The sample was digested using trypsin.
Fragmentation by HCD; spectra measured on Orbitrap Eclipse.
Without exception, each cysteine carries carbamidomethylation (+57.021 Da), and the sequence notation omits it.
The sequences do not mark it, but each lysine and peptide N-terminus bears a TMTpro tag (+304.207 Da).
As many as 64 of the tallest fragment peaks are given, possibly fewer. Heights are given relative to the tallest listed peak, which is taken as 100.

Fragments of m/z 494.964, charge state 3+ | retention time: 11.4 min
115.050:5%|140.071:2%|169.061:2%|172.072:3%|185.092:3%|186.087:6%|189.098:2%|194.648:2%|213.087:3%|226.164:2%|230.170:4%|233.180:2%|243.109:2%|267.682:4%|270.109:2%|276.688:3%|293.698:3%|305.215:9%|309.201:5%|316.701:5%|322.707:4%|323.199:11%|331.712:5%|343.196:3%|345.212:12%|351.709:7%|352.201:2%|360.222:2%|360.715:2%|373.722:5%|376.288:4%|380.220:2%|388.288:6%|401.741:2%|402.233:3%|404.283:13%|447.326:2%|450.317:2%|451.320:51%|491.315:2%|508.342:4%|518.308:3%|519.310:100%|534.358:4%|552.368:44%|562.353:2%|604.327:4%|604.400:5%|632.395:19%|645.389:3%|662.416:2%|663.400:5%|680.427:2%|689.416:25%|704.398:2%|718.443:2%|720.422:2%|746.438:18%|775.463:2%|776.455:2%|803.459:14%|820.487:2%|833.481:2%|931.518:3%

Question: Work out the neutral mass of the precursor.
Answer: It is 1481.870 Da, since (m/z − 1.00728) × 3 gives that value.

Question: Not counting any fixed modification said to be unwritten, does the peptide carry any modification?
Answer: No modification to report.

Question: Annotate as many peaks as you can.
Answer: 115.050 (GG internal) | 172.072 (GGG internal) | 186.087 (GQ internal) | 226.164 (y1^2) | 243.109 (GGQ internal) | 267.682 (y2-H2O^2) | 276.688 (y2^2) | 305.215 (intact tag) | 331.712 (y3-H2O^2) | 360.222 (y4-H2O^2) | 360.715 (y4-NH3^2) | 376.288 (a1) | 404.283 (b1) | 451.320 (y1) | 491.315 (a2) | 519.310 (b2) | 534.358 (y2-H2O) | 552.368 (y2) | 604.400 (a3) | 632.395 (b3) | 662.416 (y3-H2O) | 663.400 (y3-NH3) | 680.427 (y3) | 689.416 (b4) | 718.443 (a5) | 720.422 (y4-NH3) | 746.438 (b5) | 775.463 (a6) | 776.455 (y5-H2O) | 803.459 (b6) | 833.481 (y6-H2O) | 931.518 (b7)

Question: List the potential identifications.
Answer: VDIGGGQTK (confidence 99%)

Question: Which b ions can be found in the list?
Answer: b1, b2, b3, b4, b5, b6 and b7.

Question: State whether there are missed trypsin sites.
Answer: No site was missed.

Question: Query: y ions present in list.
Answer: y1, y2 and y3.

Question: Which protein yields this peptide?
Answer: Endoplasmic reticulum chaperone BiP (Hspa5, P20029), residues 131 to 139.